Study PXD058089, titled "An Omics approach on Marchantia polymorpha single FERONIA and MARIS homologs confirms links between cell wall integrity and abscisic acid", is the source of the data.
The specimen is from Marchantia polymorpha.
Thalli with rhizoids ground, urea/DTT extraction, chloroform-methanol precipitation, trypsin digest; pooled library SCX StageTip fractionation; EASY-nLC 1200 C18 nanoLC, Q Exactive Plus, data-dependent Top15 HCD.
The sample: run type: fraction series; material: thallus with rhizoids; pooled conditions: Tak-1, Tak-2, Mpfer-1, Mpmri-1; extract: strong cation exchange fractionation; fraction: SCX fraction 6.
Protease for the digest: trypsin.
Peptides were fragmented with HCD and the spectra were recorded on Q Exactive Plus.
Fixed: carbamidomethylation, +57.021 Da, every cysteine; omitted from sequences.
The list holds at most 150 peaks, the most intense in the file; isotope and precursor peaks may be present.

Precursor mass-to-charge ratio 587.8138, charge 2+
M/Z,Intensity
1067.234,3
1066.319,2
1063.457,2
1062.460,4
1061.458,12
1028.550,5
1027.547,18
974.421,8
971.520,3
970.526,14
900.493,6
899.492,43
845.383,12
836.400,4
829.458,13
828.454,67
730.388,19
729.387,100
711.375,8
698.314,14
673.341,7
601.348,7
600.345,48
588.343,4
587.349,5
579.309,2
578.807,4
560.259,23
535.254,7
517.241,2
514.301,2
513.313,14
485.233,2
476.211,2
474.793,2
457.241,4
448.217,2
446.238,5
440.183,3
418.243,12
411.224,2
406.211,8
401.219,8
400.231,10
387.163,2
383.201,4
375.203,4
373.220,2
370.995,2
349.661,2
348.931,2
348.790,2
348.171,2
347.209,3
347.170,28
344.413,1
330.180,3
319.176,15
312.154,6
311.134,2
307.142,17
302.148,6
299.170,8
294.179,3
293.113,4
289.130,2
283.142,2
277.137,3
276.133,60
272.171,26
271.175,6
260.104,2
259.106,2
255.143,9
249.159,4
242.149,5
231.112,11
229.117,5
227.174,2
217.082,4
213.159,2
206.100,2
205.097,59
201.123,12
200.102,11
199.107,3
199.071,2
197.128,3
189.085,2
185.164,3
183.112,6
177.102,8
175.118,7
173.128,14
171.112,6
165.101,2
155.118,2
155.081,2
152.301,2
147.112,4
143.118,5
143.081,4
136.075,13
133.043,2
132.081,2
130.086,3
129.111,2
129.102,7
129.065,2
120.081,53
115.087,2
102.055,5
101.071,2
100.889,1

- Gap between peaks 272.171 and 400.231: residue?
  Delta = 128.060; match: glutamine (Q) (residue mass 128.059).

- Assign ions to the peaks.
  175.118	y1
272.171	y2
400.231	y3
513.313	y4
600.345	y5
729.387	y6
828.454	y7
899.492	y8
970.526	y9
1027.547	y10
205.097	b2
276.133	b3
347.170	b4
446.238	b5
255.143	y2-NH3
383.201	y3-NH3
711.375	y6-H2O
177.102	a2
319.176	a4
418.243	a5
578.807	prec-H2O++
115.087	int. AA-CO
129.065	int. GA
143.081	int. AA
143.118	int. AV-CO
171.112	int. AV
189.085	int. ES-CO
199.071	int. ES-H2O
200.102	int. GAA
217.082	int. ES
229.117	int. VE
242.149	int. LQ
299.170	int. GAAV
101.071	imm Q
102.055	imm E
120.081	imm F
206.100	b2 M+1
277.137	b3 M+1
348.171	b4 M+1
579.309	prec-H2O++ M+1
601.348	y5 M+1
730.388	y6 M+1
829.458	y7 M+1
900.493	y8 M+1
1028.550	y10 M+1

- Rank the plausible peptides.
  1. FGAAVESLQPR, confident
Further peaks fit a co-eluting peptide: LSEFYEVCK, charge 2, m/z 587.78; its peaks: y1 147.112, b2 201.123, y2 307.142, y3 406.211, y4 535.254, y5 698.314, y6 845.383, y7 974.421, y8 1061.458